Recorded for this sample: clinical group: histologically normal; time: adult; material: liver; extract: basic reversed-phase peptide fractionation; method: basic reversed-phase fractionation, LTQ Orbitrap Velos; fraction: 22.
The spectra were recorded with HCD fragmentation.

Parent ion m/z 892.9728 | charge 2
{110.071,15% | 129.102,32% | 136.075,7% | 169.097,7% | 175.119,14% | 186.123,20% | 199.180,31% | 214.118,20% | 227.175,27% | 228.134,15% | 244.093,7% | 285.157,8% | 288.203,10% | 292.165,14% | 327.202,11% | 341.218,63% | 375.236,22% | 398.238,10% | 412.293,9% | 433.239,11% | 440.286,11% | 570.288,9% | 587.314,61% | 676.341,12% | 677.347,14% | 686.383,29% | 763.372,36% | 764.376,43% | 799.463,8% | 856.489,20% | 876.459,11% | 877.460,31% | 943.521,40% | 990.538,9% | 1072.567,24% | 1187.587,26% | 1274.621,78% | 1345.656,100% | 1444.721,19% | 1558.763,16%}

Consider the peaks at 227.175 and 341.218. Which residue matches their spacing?
Gap: 114.043 | Match: asparagine (N) | Residue mass: 114.043

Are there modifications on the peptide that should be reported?
No, there is none to report.

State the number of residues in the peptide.
The peptide has 17 residues.

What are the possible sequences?
IINVASDESGIVPDSLR (confidence 99%)

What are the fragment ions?
1345.66 y13, 1274.62 y12, 341.22 b3, 587.31 y5, 943.52 y9, 199.18 a2, 686.38 y6, 227.18 b2, 1187.59 y11, 1072.57 y10, 375.24 y3, 856.49 y8, 214.12 int. NV, 186.12 int. NV-CO, 1444.72 y14, 1558.76 y15, 228.13 int. IN, 175.12 y1, 327.20 int. INV, 440.29 b4, 398.24 int. INVA, 288.20 y2, 570.29 y5-NH3, 412.29 a4, 285.16 int. NVA, 799.46 y7

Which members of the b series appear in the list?
b2, b3 and b4.

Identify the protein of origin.
Kynurenine/alpha-aminoadipate aminotransferase, mitochondrial (AADAT, Q8N5Z0), residues 156 to 172.